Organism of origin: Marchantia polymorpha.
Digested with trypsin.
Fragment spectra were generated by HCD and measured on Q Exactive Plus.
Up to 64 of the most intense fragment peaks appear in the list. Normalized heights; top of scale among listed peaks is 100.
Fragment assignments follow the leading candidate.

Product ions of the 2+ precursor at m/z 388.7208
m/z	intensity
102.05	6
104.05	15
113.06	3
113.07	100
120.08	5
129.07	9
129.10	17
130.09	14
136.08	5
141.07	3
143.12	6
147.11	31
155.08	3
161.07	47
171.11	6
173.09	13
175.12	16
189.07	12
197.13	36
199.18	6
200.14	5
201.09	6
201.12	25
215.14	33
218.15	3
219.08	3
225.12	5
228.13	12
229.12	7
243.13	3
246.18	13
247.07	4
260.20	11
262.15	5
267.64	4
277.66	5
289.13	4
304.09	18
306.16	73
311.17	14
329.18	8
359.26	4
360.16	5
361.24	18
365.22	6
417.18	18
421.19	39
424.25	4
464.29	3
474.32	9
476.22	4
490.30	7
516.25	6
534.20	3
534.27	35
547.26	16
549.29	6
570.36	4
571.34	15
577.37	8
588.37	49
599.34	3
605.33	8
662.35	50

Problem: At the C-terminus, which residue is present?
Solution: K, lysine.

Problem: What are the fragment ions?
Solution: 104.05: Imm-M, 129.10: y1-H2O, 130.09: y1-NH3, 147.11: y1, 161.07: a2, 189.07: b2, 260.20: y2, 311.17: int NLT-H2O, 329.18: int NLT, 361.24: y3, 474.32: y4, 570.36: y5-H2O, 571.34: y5-NH3, 588.37: y5

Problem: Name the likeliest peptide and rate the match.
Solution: GMNLTLK
Confidence in the match: high

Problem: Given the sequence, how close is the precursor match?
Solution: Error in ppm: +1.1 (calculated m/z 388.7204).

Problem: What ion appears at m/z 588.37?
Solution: At m/z 588.37 the ion is y5, which denotes the last 5 residues (NLTLK), charge 1+.

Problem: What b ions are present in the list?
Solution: b2.